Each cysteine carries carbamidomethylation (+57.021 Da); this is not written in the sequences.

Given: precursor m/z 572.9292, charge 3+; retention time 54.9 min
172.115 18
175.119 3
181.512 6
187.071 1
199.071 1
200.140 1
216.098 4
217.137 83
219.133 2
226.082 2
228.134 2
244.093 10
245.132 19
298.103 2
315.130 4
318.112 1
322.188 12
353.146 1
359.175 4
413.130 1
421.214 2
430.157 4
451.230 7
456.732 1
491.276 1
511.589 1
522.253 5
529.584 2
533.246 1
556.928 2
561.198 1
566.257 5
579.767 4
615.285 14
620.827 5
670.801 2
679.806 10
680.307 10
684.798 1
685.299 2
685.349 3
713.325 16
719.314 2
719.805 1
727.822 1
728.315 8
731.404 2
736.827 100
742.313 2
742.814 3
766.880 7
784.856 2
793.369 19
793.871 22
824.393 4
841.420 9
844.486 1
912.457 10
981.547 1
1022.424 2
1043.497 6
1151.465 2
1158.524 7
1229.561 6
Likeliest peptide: MINEADMAKFDEFR
Assignment confidence: 99%
Alternatives: none
PTMs: none | Chemical formula: C74H113N19O24S2 | Intensity explained: 85% | Backbone bonds with an ion: 13 of 13 | Observed mass: 1715.766 Da | Order taken from the database: none
Fragment ions:
172.115 18 unknown
175.119 3 y1
181.512 6 unknown
187.071 1 AD internal
199.071 1 unknown
200.140 1 AK internal
216.098 4 NE-CO internal
217.137 83 a2
219.133 2 unknown
226.082 2 NE-H2O internal
228.134 2 IN internal
244.093 10 NE internal
245.132 19 b2
298.103 2 unknown
315.130 4 NEA internal
318.112 1 ADM internal
322.188 12 y2
353.146 1 unknown
359.175 4 b3
413.130 1 unknown
421.214 2 y6²⁺
430.157 4 NEAD internal
451.230 7 y3
456.732 1 y7²⁺
491.276 1 unknown
511.589 1 unknown
522.253 5 y8²⁺
529.584 2 unknown
533.246 1 unknown
556.928 2 unknown
561.198 1 unknown
566.257 5 y4
579.767 4 y9²⁺
615.285 14 y10²⁺
620.827 5 unknown
670.801 2 y11-H2O²⁺
679.806 10 y11²⁺
680.307 10 y11²⁺ iso1
684.798 1 unknown
685.299 2 unknown
685.349 3 unknown
713.325 16 y5
719.314 2 unknown
719.805 1 unknown
727.822 1 y12-H2O²⁺
728.315 8 y12-NH3²⁺
731.404 2 unknown
736.827 100 y12²⁺
742.313 2 unknown
742.814 3 unknown
766.880 7 unknown
784.856 2 y13-NH3²⁺
793.369 19 y13²⁺
793.871 22 y13²⁺ iso1
824.393 4 y6-NH3
841.420 9 y6
844.486 1 unknown
912.457 10 y7
981.547 1 unknown
1022.424 2 unknown
1043.497 6 y8
1151.465 2 unknown
1158.524 7 y9
1229.561 6 y10

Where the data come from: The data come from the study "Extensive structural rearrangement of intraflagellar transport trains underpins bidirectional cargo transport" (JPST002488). The sample derives from Chlamydomonas reinhardtii. Experimental condition: strain: CC-4422 (dhc1b-3, mt+); genotype: dhc1b-3 temperature-sensitive dynein-2 heavy chain mutant; material: cilia; treatment: 34 °C for 10 hours, in situ DSSO cross-linking; medium: Tris-acetate-phosphate (TAP); extract: DSSO cross-linked peptides, size exclusion chromatography fraction; fraction: SEC B12. Protein digestion was performed with trypsin. Analysis was carried out on Orbitrap Eclipse.